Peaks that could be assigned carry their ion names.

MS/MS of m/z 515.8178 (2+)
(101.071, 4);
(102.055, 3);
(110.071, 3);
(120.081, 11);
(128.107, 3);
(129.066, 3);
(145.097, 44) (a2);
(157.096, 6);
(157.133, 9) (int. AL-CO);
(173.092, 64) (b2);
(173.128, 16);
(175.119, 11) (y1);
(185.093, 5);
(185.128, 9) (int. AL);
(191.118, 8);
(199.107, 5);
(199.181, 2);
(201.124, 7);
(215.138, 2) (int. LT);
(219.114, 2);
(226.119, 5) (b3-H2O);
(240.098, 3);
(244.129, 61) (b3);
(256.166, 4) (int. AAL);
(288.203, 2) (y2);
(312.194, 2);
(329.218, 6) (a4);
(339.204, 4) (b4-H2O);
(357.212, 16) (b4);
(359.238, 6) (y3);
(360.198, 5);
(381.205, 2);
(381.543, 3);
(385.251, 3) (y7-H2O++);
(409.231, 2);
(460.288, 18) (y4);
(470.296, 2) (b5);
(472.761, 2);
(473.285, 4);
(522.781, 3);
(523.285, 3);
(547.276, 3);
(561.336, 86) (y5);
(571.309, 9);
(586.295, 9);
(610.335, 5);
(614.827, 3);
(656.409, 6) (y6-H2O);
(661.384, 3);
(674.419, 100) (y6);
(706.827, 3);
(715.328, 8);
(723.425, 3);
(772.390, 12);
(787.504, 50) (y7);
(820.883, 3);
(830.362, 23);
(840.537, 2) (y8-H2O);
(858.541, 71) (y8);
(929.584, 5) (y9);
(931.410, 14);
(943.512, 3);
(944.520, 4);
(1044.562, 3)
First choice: TAALLTTALR
Confidence: 0.99
Calculated mass: 1029.6182 Da
Explained intensity: 73%
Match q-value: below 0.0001
Protein's organism: Akkermansia muciniphila

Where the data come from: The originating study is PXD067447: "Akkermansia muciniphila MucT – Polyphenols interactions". Sample from Akkermansia muciniphila ATCC BAA-835. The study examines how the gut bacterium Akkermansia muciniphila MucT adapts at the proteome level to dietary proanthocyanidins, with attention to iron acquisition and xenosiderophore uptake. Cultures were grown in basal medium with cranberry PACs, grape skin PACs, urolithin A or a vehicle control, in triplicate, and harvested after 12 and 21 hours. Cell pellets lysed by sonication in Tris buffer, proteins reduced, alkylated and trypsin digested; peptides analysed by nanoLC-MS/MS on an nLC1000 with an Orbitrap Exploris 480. Sample conditions: strain: MucT (ATCC BAA-835); material: cells; medium: basal medium; treatment: vehicle control; time: 12 h. The proteins were cleaved with trypsin. The instrument was Orbitrap Exploris 480, and the fragmentation method was HCD.